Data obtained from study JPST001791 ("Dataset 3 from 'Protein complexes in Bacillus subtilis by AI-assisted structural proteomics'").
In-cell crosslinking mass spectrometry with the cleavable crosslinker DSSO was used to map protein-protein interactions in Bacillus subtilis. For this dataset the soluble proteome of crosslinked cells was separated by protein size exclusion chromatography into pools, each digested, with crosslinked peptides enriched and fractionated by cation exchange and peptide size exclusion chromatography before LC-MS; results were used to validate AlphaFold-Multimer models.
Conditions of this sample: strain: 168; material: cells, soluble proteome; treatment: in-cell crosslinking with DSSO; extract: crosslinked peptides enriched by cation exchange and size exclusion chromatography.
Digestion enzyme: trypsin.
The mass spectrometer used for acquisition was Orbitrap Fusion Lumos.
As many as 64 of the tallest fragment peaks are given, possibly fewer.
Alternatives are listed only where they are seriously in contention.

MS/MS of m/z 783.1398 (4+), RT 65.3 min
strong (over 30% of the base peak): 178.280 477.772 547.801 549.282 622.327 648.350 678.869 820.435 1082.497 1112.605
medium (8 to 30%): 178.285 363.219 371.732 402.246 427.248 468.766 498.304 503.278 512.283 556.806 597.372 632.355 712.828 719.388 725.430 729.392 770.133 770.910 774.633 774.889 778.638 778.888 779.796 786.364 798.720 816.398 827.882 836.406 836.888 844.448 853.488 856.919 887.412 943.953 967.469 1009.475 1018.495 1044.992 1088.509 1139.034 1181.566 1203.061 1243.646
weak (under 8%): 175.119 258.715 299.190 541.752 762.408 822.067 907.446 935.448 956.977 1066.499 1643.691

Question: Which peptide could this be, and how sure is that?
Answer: RLVEVQQTSAMLTTFNEVDM(ox)TAVM(ox)NLR 0.99

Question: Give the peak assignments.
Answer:
| m/z | ion |
|---|---|
| 648.350 | y5 |
| 547.801 | b10-H2O²⁺ |
| 1112.605 | b10 |
| 1082.497 | y9 |
| 549.282 | y4 |
| 622.327 | b11²⁺ |
| 820.435 | y7 |
| 678.869 | b12²⁺ |
| 477.772 | b8²⁺ |
| 512.283 | b9-H2O²⁺ |
| 887.412 | y15²⁺ |
| 597.372 | b5 |
| 778.888 | prec-NH3⁴⁺ |
| 729.392 | b13²⁺ |
| 943.953 | y16²⁺ |
| 725.430 | b6 |
| 719.388 | y6 |
| 778.638 | prec-H2O⁴⁺ |
| 556.806 | b10²⁺ |
| 1243.646 | b11 |
| 363.219 | b6²⁺ |
| 853.488 | b7 |
| 836.888 | y14²⁺ |
| 402.246 | y3 |
| 1009.475 | y17²⁺ |
| 770.910 | b14-H2O²⁺ |
| 498.304 | b4 |
| 786.364 | y13²⁺ |
| 468.766 | b8-H2O²⁺ |
| 1044.992 | y18²⁺ |
| 1181.566 | y10 |
| 1139.034 | y20²⁺ |
| 427.248 | b7²⁺ |
| 1203.061 | y21²⁺ |
| 827.882 | y14-H2O²⁺ |
| 1088.509 | y19²⁺ |
| 712.828 | y12²⁺ |
| 967.469 | y8 |
| 1018.495 | y9-CH4SO |
| 844.448 | b15-H2O²⁺ |
| 541.752 | y9²⁺ |
| 175.119 | y1 |
| 935.448 | y16-NH3²⁺ |
| 299.190 | b5²⁺ |

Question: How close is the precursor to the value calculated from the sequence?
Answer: With a calculated m/z of 783.1399, the error comes to -0.1 ppm.

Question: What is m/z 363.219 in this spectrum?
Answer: The m/z 363.219 peak is b6²⁺, meaning the first 6 residues (RLVEVQ), charge 2+.

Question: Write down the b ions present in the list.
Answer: b4, b5, b6, b7, b8, b10, b11, b12 and b13.

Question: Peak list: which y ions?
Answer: y1, y3, y4, y5, y6, y7, y8, y9, y10, y12, y13, y14, y15, y16, y17, y18, y19, y20 and y21.